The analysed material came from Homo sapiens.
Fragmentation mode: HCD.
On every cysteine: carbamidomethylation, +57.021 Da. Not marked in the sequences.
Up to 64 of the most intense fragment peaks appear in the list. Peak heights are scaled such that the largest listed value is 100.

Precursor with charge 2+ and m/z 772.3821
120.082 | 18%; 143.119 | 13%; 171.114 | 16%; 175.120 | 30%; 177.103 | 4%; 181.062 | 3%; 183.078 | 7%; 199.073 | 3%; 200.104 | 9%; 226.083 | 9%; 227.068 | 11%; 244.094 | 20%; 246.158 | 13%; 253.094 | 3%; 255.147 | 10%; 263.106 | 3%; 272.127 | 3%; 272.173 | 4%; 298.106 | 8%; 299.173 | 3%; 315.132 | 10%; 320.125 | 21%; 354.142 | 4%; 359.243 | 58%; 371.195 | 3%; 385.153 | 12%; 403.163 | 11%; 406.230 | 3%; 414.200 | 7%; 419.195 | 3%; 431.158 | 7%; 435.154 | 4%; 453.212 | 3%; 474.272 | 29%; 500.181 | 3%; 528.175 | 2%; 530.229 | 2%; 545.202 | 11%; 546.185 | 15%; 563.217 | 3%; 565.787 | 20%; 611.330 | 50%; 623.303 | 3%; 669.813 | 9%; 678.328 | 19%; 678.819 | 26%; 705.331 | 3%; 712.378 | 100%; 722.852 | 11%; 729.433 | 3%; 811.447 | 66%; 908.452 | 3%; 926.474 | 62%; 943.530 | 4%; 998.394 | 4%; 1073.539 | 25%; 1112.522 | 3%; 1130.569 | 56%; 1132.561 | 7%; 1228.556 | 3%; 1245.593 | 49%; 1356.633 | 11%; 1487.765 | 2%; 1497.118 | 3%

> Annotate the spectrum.
y_1 175.120 | y_2 246.158 | y_3 359.243 | y_4 474.272 | y_5 611.330 | y_6 712.378 | y_7 811.447 | y_7(2+) 406.230 | y_8 926.474 | y_9 1073.539 | y_10 1130.569 | y_10(2+) 565.787 | y_11 1245.593 | y_11(2+) 623.303 | y_13(2+) 722.852 | b_2 171.114 | b_3 299.173 | b_4 414.200 | y_12-17 1356.633 | y_12-18(2+) 678.328 | y_12-17(2+) 678.819 | b_5-18 453.212 | a_2 143.119 | internal-AQ 200.104 | internal-QD 244.094 | internal-HD 253.094 | internal-FN[Deamidated] 263.106 | internal-AQD 315.132 | internal-DGF 320.125 | internal-THD 354.142 | internal-GFN[Deamidated]V 419.195 | internal-DGFN[Deamidated] 435.154 | Imm-F 120.082

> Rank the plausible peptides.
{"VAQDGFN[Deamidated]VTHDLAR": "99%"}

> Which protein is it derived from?
Glutathione hydrolase 7 (GGT7, Q9UJ14), residues 261 to 274.